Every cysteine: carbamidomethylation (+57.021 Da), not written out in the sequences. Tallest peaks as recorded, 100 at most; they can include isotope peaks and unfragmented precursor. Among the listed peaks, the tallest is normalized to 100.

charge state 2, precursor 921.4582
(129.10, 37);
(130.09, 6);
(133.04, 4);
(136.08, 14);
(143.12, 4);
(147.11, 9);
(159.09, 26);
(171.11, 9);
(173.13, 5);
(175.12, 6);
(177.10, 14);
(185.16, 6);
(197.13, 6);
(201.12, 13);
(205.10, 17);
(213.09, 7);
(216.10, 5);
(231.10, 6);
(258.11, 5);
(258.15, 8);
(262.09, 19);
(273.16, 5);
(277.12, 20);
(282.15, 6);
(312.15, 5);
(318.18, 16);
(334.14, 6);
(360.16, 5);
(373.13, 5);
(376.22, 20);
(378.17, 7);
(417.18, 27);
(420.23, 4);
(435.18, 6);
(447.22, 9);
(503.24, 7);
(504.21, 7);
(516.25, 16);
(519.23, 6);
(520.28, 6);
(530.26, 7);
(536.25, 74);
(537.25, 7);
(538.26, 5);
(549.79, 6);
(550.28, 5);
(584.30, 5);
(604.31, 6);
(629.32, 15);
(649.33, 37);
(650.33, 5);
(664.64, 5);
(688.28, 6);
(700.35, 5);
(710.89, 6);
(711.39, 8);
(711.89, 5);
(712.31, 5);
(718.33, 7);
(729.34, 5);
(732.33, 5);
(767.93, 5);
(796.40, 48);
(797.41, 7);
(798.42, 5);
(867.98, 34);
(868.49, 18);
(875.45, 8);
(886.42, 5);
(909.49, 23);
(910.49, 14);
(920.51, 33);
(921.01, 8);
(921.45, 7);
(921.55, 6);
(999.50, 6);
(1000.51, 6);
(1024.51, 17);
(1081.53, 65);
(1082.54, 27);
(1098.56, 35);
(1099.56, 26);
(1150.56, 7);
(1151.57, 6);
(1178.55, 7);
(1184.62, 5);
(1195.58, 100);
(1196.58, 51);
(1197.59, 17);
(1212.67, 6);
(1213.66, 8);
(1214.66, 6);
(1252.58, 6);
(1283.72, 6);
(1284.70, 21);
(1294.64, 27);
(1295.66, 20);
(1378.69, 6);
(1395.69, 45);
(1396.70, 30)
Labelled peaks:
147.11	y1 +K
376.22	y3 +TQ
536.25	y4 +C
649.33	y5 +I
796.40	y6 +F
909.49	y7 +I
1024.51	y8 +D
1081.53	y9 +G
1195.58	y10 +N
1294.64	y11 +V
1395.69	y12 +T
171.11	b2 +IG
318.18	b3 +F
447.22	b4 +E
129.10	y1-H2O
130.09	y1-NH3
258.15	y2-NH3
1178.55	y10-NH3
530.26	b5-H2O
629.32	b6-H2O
143.12	a2
921.45	parent++
173.13	internal-TV-CO
177.10	internal-GF-CO
201.12	internal-TV
205.10	internal-GF
213.09	internal-ET-H2O
231.10	internal-ET
262.09	internal-CT
277.12	internal-FE
334.14	internal-GFE
360.16	internal-FET-H2O
378.17	internal-FET
435.18	internal-GFET
133.04	imm C(cam)
537.25	y4 M+1
538.26	y4 M+2
650.33	y5 M+1
910.49	y7 M+1
1082.54	y9 M+1
1196.58	y10 M+1
1197.59	y10 M+2
1396.70	y12 M+1
Proposed peptide: IGFETVNGDIFICTQK (very strong)
Calculated monoisotopic mass: 1840.9029 Da; Error: -0.6 ppm; Bonds covered: 13 of 15; Protein's organism: Homo sapiens

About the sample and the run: In terms of species, the sample is from Homo sapiens. Sample details: run type: fraction series; strain: Hep3B; material: cells; health: hepatocellular carcinoma; method: Q Exactive, data-dependent LC-MS/MS; fraction: fraction 11. Precursors were fragmented using HCD.